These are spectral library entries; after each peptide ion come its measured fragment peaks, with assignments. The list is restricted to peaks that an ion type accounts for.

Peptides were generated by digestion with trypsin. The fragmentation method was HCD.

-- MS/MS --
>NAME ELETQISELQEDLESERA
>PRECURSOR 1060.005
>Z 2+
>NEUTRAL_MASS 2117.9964
# m/e|Height|Annotation
212.103|4|int TQ-H2O
213.087|10|int ET-H2O
214.155|5|int QI-CO
215.139|19|a2
225.123|13|b2-H2O
230.113|21|int TQ
231.096|6|int ET
242.150|6|int QI
243.134|18|b2
246.156|9|y2
341.145|11|int ETQ-H2O
354.166|12|b3-H2O
359.156|9|int ETQ
372.177|13|b3
455.214|16|b4-H2O
462.231|20|y4
472.240|10|int LETQ
473.228|7|b4
583.272|14|b5-H2O
591.274|12|y5
601.283|13|b5
696.357|9|b6-H2O
704.359|19|y6
714.368|9|b6
819.385|16|y7
948.428|21|y8
1076.487|31|y9
1189.571|31|y10
1318.611|21|y11
1387.638|6|y12-H2O
1388.628|7|y12-NH3
1405.647|100|y12
1518.730|39|y13
1629.763|5|y14-NH3
1646.795|11|y14
1747.847|8|y15
Confidence in the match: 99%